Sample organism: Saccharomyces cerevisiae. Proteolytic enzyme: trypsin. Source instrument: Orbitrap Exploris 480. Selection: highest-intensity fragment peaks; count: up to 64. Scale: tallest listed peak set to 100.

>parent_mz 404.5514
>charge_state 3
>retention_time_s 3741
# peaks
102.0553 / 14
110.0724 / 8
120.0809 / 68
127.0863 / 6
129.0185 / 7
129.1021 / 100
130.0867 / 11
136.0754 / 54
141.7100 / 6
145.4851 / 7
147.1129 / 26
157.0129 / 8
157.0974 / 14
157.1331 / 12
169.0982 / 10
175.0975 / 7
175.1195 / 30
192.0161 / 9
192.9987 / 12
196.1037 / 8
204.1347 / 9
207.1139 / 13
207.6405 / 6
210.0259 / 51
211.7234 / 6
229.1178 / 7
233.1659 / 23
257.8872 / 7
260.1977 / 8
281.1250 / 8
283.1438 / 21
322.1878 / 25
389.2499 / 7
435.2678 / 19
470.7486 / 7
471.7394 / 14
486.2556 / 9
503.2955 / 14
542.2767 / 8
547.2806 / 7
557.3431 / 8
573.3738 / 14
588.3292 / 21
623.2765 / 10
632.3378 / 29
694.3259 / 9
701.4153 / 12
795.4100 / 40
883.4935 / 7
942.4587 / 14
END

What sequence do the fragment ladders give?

The precursor appears at m/z 404.5514 with charge 3+; its neutral mass is 1210.632 Da.

Reading the y ions from the C-terminus, with water plus a proton (19.018) as the start:
y1 147.1129: +128.0951 = K
y2 204.1347: +57.0218 = G
y3 389.2499: +185.1152 = K(+57.02)
y4 503.2955: +114.0456 = N
y5 632.3378: +129.0423 = E
y6 795.4100: +163.0722 = Y
MH+ exceeds the last y ion by 416.23, corresponding to an unassigned stretch

Partial sequence: <gap 416.23>YENK(cam)GK.

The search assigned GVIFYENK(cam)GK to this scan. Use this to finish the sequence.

GVIF accounts for the 416.23 gap (calc. 416.242).
Whole peptide: calculated 1210.635 Da, measured 1210.632.

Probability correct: 90%
Peaks accounted for: 129.10 a2 | 120.08 imm F | 136.08 imm Y | 795.41 y6 | 632.34 y5 | 147.11 y1 | 157.10 b2 | 102.06 imm E | 503.30 y4 | 471.74 y7++ | 130.09 y1-NH3 | 204.13 y2 | 389.25 y3